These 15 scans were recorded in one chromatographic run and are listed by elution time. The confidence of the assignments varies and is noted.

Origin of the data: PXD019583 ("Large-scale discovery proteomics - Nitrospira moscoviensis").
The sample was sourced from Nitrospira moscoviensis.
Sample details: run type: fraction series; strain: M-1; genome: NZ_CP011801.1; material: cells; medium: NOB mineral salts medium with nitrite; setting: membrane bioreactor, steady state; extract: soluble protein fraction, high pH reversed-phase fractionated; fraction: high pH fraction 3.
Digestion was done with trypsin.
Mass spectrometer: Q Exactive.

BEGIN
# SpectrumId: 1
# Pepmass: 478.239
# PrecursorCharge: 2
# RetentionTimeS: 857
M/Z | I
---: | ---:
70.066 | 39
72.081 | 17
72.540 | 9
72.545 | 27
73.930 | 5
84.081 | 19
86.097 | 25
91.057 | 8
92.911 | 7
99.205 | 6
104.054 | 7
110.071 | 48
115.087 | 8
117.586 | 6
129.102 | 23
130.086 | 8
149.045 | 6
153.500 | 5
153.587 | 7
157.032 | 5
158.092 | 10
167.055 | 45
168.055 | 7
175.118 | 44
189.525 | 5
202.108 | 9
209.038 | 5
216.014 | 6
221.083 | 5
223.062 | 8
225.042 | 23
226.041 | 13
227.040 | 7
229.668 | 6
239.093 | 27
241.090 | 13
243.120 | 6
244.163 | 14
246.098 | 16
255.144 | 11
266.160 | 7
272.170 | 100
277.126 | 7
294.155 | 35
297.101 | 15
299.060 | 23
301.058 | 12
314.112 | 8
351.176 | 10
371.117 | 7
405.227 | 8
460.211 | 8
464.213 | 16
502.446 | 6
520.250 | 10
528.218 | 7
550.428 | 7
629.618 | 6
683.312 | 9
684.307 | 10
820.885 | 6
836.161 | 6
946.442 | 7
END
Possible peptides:
- K(fo)HGAFDPR [0.85]
Theoretical neutral mass: 954.4672 Da
Intensity explained: 38%
Cleavages seen: 4 of 7
Peak assignments:
Imm-P 70.066
Imm-H 110.071
a1 129.102
y1-NH3 158.092
y1 175.118
y2-NH3 255.144
a2 266.160
y2 272.170
b2-NH3 277.126
b2 294.155
b3 351.176
b6 684.307

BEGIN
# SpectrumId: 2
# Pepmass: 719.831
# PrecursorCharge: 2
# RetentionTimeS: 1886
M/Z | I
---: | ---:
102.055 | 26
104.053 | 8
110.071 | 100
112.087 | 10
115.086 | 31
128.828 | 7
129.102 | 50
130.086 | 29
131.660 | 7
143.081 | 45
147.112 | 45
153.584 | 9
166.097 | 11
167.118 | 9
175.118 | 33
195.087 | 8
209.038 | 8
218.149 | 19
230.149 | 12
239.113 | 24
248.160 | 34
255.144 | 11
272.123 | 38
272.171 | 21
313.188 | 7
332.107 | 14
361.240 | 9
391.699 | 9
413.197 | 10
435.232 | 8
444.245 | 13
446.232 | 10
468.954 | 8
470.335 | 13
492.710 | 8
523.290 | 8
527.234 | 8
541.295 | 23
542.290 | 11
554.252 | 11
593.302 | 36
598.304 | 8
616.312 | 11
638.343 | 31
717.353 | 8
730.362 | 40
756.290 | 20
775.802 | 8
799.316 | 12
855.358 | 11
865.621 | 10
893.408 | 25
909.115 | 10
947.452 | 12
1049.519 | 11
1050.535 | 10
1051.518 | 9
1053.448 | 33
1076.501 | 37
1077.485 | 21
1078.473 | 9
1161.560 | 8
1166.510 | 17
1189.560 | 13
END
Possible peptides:
- AAELC(cam)YHSAYPR as its M+1 isotope [0.99]
Theoretical neutral mass: 1436.6507 Da
Intensity explained: 38%
Cleavages seen: 8 of 11
Peak assignments:
Imm-E 102.055
Imm-H 110.071
Imm-R-NH3 112.087
a2 115.086
b2 143.081
y1 175.118
y2-NH3 255.144
b3 272.123
y2 272.171
y3 435.232
y8++ 527.234
y5 593.302
y6 730.362
y8 1053.448

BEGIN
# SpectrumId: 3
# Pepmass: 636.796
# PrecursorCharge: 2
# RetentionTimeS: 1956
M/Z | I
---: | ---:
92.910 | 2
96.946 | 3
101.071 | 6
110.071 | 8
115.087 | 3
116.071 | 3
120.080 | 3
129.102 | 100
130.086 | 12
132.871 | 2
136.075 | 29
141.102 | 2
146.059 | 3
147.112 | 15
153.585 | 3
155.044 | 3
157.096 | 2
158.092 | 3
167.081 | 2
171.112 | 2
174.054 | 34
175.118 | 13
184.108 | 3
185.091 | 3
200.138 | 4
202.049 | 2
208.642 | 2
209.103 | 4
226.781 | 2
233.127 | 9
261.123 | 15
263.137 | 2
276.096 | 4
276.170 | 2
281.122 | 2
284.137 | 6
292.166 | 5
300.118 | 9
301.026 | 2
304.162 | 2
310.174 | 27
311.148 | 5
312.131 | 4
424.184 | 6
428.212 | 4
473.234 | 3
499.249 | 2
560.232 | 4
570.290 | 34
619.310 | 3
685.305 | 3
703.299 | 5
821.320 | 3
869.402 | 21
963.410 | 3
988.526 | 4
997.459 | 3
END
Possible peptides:
- GW(diox)KPSDPYYK [0.90]
Theoretical neutral mass: 1271.5823 Da
Intensity explained: 61%
Cleavages seen: 6 of 9
Peak assignments:
y1-H2O 129.102
y1-NH3 130.086
Imm-Y 136.075
y1 147.112
b2 276.096
y2-H2O 292.166
int. PSD 300.118
y2 310.174
int. PYY 424.184
int. KPSD 428.212
y3 473.234
y8++ 499.249
int. PSDPY 560.232
y4 570.290
b6 703.299
y7 869.402
b8 963.410

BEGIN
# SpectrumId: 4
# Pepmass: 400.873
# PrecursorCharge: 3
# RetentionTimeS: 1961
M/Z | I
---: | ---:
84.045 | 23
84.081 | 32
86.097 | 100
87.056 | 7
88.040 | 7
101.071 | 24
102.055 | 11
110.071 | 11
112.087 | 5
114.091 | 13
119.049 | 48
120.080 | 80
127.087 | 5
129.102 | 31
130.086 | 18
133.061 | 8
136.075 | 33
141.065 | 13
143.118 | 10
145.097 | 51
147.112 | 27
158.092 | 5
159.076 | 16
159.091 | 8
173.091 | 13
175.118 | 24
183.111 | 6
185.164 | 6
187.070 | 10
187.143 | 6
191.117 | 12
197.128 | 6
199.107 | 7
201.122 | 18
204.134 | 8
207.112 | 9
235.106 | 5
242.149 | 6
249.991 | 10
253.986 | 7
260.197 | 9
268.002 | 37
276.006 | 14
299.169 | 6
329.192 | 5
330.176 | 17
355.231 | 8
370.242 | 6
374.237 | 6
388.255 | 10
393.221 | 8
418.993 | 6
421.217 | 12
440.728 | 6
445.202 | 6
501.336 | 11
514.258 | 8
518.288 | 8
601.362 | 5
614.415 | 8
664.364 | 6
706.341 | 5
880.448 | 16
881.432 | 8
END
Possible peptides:
- TAFSEDRFVK as its M+1 isotope [0.70]
Peak assignments:
Imm-E-H2O 84.045
Imm-K-NH3 84.081
Imm-D 88.040
Imm-E 102.055
Imm-R-NH3 112.087
Imm-F 120.080
y1-H2O 129.102
y1-NH3 130.086
a2 145.097
y1 147.112
b2 173.091
y3++ 197.128
y7++ 440.728
y8++ 514.258
y7 880.448

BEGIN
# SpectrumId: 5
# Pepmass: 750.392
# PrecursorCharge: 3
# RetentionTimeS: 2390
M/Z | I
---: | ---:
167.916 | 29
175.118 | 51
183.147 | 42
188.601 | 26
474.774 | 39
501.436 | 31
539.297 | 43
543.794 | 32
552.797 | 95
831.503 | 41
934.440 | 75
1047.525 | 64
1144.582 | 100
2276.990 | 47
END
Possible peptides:
- GTDKRPALHGAPLSESVIEDR as its M+1 isotope [0.60]
Peak assignments:
y1 175.118
b11-H2O++ 543.794
b11++ 552.797
y8 934.440
y9 1047.525
y10 1144.582

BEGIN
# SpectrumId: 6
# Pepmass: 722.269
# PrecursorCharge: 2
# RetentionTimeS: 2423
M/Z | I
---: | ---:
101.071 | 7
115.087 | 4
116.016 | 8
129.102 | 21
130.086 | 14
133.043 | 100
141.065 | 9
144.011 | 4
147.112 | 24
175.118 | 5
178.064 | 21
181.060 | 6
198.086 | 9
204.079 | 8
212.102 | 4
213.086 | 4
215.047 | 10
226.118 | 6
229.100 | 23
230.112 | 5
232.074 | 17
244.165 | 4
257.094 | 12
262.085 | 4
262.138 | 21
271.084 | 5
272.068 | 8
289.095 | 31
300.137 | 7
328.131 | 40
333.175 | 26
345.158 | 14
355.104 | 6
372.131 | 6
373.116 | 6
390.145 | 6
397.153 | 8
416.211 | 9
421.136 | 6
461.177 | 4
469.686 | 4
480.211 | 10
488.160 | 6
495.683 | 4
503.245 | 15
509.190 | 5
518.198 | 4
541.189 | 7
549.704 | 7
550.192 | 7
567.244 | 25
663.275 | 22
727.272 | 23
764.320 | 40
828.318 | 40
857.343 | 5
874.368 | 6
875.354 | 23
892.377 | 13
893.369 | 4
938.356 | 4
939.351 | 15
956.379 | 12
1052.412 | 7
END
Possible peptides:
- C(pyrocam)LAC(cam)QTC(cam)SM(ox)ADK [0.75]
Peak assignments:
Imm-Q 101.071
a1 116.016
y1-H2O 129.102
y1-NH3 130.086
Imm-C(cam) 133.043
y1 147.112
a2 229.100
b2 257.094
y2 262.138
a3 300.137
b3 328.131
y3 333.175
int. LAC(cam) 345.158
int. C(cam)QT-H2O 372.131
int. C(cam)QT 390.145
y4-CH4SO 416.211
int. SM(ox)AD 421.136
int. AC(cam)QT 461.177
y8-H2O++ 469.686
y4 480.211
b4 488.160
y5-CH4SO 503.245
y9-H2O++ 549.704
y9-NH3++ 550.192
y5 567.244
y6-CH4SO 663.275
y6 727.272
y7-CH4SO 764.320
y7 828.318
y8-CH4SO 892.377
y8-NH3 939.351
y8 956.379
y9-CH4SO 1052.412

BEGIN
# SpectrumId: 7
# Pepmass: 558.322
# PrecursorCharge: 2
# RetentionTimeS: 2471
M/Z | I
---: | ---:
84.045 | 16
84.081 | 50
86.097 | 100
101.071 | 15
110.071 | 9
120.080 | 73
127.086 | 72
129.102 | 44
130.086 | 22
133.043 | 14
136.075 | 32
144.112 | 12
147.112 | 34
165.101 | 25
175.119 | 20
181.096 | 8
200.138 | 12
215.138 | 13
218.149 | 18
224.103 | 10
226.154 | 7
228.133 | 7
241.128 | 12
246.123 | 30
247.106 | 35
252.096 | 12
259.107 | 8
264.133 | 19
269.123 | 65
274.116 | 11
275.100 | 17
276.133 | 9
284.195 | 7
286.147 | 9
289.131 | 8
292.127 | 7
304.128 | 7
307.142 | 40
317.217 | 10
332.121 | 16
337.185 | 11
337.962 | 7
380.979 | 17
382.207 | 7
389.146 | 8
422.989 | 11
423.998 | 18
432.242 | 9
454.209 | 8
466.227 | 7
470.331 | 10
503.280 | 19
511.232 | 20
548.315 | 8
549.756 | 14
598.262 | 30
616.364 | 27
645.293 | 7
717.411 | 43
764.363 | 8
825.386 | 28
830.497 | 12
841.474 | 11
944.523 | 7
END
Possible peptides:
- (carb)-KNITIADVAK [0.80]
- K(carb)NITIADVAK [0.10]
Peak assignments (best match):
Imm-K-NH3 84.081
Imm-L/I 86.097
y1-H2O 129.102
y1-NH3 130.086
a1 144.112
y1 147.112
y2-H2O 200.138
y2 218.149
b2-NH3 269.123
b2 286.147
y3 317.217
b3-NH3 382.207
y4 432.242
y5 503.280
y6 616.364
y7 717.411
y8 830.497

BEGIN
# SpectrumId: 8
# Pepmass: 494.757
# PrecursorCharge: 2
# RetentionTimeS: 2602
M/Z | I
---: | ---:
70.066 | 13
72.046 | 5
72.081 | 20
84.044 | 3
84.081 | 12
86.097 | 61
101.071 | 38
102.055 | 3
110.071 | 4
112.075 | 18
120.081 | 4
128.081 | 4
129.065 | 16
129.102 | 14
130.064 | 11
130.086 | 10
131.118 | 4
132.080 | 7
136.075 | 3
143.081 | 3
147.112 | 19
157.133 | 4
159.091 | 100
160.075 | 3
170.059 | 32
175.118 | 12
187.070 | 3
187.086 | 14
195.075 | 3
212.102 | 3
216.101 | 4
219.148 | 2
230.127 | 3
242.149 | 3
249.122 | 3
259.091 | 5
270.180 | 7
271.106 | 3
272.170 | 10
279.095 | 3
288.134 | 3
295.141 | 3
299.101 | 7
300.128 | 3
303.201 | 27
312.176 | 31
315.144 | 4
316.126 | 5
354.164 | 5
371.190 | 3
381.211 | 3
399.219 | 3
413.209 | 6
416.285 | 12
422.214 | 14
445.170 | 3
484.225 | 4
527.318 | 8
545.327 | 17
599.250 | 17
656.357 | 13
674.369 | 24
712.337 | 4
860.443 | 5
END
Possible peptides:
- GAWEELK(fo)K [0.90]
Theoretical neutral mass: 987.5025 Da
Intensity explained: 60%
Cleavages seen: 6 of 7
Peak assignments:
Imm-E-H2O 84.044
Imm-K-NH3 84.081
Imm-L/I 86.097
a2 101.071
Imm-E 102.055
b2 129.065
y1-H2O 129.102
y1-NH3 130.086
y1 147.112
Imm-W 159.091
int. EE 259.091
int. LK(fo) 270.180
int. WE-CO 288.134
y2 303.201
b3 315.144
int. WE 316.126
int. ELK(fo)-H2O 381.211
int. ELK(fo) 399.219
y3 416.285
y6-NH3++ 422.214
int. WEE 445.170
y4-H2O 527.318
y4 545.327
y5-H2O 656.357
y5 674.369
y6 860.443

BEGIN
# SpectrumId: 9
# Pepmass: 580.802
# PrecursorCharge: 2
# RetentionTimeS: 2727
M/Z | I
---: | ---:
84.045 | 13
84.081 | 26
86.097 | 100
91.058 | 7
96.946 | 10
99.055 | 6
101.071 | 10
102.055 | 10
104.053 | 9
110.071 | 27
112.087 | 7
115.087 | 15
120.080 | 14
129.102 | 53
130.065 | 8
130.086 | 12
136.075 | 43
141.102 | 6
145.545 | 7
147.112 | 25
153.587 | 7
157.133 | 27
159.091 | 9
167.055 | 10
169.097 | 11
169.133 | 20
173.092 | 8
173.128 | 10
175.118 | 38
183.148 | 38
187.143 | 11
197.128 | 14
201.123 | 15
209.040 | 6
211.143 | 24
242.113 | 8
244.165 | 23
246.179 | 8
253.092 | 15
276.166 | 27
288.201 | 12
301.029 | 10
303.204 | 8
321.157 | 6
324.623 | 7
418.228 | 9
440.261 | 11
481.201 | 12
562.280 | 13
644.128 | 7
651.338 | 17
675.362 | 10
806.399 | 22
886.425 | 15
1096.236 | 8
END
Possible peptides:
- GSPLMLSGN(deam)GVK [0.98]
Theoretical neutral mass: 1159.5907 Da
Intensity explained: 34%
Cleavages seen: 8 of 11
Peak assignments:
Imm-K-NH3 84.081
Imm-L/I 86.097
Imm-M 104.053
y1-H2O 129.102
y1-NH3 130.086
y1 147.112
b3 242.113
y2 246.179
y3 303.204
y4 418.228
y6 562.280
y7 675.362
y8 806.399

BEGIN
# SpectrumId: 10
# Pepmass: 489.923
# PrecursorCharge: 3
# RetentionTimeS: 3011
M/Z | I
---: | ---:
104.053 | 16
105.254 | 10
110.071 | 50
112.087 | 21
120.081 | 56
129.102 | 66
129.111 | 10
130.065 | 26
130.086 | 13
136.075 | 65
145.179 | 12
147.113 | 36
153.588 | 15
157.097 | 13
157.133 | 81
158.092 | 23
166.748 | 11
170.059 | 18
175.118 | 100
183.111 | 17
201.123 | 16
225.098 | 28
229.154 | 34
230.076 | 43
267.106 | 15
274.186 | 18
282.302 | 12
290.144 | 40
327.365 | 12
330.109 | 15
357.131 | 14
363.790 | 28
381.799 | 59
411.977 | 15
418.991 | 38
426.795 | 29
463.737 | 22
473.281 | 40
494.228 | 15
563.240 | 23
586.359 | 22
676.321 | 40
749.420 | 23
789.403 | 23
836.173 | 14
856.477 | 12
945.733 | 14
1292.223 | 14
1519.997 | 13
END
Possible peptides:
- ALLNEHLLSADDR as its M+1 isotope [0.99]
Theoretical neutral mass: 1465.7525 Da
Intensity explained: 31%
Cleavages seen: 6 of 12
Peak assignments:
Imm-H 110.071
Imm-R-NH3 112.087
a2 157.133
y1-NH3 158.092
y1 175.118
y2 290.144
y8++ 463.737
y5 563.240
y6 676.321
y7 789.403

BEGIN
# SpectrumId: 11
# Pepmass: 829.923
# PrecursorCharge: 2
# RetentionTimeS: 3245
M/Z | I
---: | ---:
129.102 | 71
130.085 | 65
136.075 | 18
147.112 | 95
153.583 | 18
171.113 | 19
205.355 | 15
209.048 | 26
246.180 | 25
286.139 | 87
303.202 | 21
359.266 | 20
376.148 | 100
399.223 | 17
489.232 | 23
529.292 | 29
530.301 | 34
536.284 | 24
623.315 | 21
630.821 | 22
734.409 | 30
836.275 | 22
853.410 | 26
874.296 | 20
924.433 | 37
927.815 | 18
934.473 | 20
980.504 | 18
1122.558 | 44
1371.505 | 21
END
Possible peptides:
- ADVIHSTEAPYDLVK as its M+1 isotope [0.98]
Theoretical neutral mass: 1656.8359 Da
Intensity explained: 72%
Cleavages seen: 10 of 14
Peak assignments:
y1-H2O 129.102
y1-NH3 130.085
Imm-Y 136.075
y1 147.112
y2 246.180
b3 286.139
y3 359.266
int. PYD 376.148
b4 399.223
int. PYDL 489.232
b5 536.284
b6 623.315
y6 734.409
b8 853.410
b9 924.433
y8 934.473
y10 1122.558

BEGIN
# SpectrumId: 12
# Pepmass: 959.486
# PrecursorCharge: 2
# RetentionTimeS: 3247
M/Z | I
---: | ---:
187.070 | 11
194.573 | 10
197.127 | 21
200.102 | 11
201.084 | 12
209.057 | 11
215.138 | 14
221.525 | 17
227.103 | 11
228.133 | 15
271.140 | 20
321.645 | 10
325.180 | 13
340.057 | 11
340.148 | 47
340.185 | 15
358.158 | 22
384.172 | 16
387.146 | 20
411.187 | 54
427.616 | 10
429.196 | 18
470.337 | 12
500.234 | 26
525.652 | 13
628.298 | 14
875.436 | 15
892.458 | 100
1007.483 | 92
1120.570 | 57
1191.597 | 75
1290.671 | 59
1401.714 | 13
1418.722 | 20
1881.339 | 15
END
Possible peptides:
- ELDAAQVALN(deam)NFSSRPGK [0.90]
Theoretical neutral mass: 1916.9592 Da
Intensity explained: 76%
Cleavages seen: 8 of 17
Peak assignments:
int. DA 187.070
int. AQ 200.102
a2 215.138
int. QV 228.133
int. AAQ 271.140
b3-H2O 340.148
b3 358.158
b4-H2O 411.187
b4 429.196
b5 500.234
b6 628.298
y8-NH3 875.436
y8 892.458
y9 1007.483
y10 1120.570
y11 1191.597
y12 1290.671
y13-NH3 1401.714
y13 1418.722

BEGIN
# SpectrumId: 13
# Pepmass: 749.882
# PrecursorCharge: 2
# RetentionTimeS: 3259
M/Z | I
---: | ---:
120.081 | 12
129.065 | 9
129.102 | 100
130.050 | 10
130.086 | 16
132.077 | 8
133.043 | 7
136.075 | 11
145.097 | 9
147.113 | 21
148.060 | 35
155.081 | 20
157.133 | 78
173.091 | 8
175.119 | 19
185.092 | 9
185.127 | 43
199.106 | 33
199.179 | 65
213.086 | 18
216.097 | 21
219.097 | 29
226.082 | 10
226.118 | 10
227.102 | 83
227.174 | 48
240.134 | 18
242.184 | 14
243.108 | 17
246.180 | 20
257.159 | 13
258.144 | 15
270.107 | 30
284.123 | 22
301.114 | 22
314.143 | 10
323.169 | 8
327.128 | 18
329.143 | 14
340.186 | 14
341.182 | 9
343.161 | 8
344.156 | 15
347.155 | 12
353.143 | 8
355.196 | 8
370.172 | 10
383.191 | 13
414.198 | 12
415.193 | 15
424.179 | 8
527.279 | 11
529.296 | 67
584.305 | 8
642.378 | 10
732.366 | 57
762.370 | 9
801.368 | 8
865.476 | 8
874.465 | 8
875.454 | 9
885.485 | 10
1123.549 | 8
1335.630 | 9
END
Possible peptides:
- LIANDLGPAATNQAE as its M+1 isotope [0.99]
Theoretical neutral mass: 1496.7471 Da
Intensity explained: 18%
Cleavages seen: 7 of 14
Peak assignments:
y1-H2O 130.050
y1 148.060
a2 199.179
y2 219.097
b2 227.174
y3-H2O 329.143
y3 347.155
b5 527.279
y8 801.368
b9 865.476

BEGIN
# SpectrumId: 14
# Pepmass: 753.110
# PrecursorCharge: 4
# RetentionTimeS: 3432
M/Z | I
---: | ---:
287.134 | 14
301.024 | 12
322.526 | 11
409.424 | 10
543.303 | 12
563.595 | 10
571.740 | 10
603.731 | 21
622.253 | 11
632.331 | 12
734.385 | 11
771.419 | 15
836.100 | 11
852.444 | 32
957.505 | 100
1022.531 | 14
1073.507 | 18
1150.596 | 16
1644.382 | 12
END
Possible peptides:
- M(ox)ETERGEENNVYGIDGLKPVEASAVER as its M+1 isotope [0.60]
Peak assignments:
y2-NH3 287.134
y10++ 543.303
b10++ 603.731
y6 632.331
y16++ 852.444
y9 957.505

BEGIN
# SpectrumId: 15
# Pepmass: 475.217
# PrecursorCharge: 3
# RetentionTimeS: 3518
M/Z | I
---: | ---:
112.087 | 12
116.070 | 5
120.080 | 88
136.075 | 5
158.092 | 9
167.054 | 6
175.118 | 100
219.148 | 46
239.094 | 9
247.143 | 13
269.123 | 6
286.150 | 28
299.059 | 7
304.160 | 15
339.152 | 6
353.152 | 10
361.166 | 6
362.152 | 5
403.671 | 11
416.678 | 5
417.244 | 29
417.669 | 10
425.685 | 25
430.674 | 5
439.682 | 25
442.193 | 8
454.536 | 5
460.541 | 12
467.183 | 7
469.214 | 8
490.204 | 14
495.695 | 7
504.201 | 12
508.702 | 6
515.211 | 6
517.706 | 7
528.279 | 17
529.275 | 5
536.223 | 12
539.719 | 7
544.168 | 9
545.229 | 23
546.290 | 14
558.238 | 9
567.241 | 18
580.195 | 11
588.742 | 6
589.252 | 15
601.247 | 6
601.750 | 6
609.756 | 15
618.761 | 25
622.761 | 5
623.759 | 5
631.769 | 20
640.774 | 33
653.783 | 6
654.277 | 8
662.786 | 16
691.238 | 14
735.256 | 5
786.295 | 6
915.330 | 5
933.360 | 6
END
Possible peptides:
- VFVTYTEELER + a calcium ion in place of two protons (+37.947 Da) (site open) [0.90]
Peak assignments:
Imm-R-NH3 112.087
Imm-F 120.080
Imm-Y 136.075
y1-NH3 158.092
y1 175.118
a2 219.148
b2 247.143
y2-H2O 286.150
y2 304.160
y3 417.244
y10+++ 442.193
parent-H2O+++ 469.214
y4-H2O 528.279
y8++ 539.719
y4 546.290
y9++ 589.252
y10-H2O++ 653.783
y10-NH3++ 654.277
y10++ 662.786